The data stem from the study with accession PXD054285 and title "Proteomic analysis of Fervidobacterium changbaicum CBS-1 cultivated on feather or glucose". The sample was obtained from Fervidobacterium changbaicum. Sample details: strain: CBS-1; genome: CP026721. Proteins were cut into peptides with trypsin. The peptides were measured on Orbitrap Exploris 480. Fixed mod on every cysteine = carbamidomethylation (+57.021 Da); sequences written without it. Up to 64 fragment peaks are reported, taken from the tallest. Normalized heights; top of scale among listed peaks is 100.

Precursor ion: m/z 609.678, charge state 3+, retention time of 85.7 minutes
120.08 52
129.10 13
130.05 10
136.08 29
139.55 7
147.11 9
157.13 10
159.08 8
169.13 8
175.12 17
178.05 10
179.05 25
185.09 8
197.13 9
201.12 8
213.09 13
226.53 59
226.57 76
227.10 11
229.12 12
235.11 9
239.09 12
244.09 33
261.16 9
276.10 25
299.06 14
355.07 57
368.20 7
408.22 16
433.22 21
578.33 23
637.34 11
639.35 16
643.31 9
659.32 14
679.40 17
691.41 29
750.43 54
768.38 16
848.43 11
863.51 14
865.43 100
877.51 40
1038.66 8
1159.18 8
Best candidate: HLLLAMAIVPETTVYR
Estimated confidence: 90%
Modified residues: none
Calculated monoisotopic mass: 1826.0124 Da
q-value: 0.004
Protein match: ATP-dependent Clp protease ATP-binding subunit (CBS1_09275, A0ABX5QTW8)
Protein positions: 115-130
Taxon: Fervidobacterium changbaicum
Order not fixed by the main ion series: H1-M6, T12-Y15
Assignments: y1 at 175.12 | y5 at 639.35 | y6 at 768.38 | y7 at 865.43 | y7²⁺ at 433.22 | b6 at 679.40 | b7 at 750.43 | b8 at 863.51 | y7-NH3 at 848.43 | immonium Y at 136.08